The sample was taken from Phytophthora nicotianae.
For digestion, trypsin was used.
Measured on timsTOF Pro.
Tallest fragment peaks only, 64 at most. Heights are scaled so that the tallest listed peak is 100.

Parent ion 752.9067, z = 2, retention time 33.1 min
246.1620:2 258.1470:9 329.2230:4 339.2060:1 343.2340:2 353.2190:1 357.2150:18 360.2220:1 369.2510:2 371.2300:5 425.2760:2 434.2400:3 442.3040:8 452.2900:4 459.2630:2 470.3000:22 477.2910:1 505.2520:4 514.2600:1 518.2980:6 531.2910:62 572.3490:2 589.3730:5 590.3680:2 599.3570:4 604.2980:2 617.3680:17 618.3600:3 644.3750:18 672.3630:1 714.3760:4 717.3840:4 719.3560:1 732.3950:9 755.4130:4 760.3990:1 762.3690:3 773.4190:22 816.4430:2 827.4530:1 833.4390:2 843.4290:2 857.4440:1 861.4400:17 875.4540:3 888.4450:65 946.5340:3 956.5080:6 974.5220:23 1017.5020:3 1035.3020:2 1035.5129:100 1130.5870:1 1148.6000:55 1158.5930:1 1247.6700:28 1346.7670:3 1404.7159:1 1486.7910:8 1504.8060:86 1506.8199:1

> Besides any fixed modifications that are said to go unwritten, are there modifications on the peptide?
Nope.

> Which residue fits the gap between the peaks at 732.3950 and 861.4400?
A residue mass of 129.0426, that of glutamate (E), matches the observed gap of 129.0450.

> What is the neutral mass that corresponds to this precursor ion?
1503.799 Da, calculated as (m/z − 1.00728) × 2.

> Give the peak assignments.
434.2400 y4, 531.2910 y5, 644.3750 y6, 773.4190 y7, 888.4450 y8, 1035.5129 y9, 1148.6000 y10, 1247.6700 y11, 258.1470 b3, 357.2150 b4, 470.3000 b5, 617.3680 b6, 732.3950 b7, 861.4400 b8, 974.5220 b9, 514.2600 y5-NH3, 755.4130 y7-H2O, 1017.5020 y9-H2O, 1130.5870 y10-H2O, 339.2060 b4-H2O, 452.2900 b5-H2O, 599.3570 b6-H2O, 843.4290 b8-H2O, 956.5080 b9-H2O, 442.3040 a5, 589.3730 a6, 833.4390 a8, 946.5340 a9, 1504.8060 parent, 369.2510 GVVL internal

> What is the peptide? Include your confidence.
* TGVVLFDEIPSTAR - 99%

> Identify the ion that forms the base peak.
It is y9 at m/z 1035.5129: the last 9 residues (FDEIPSTAR), charge 1+.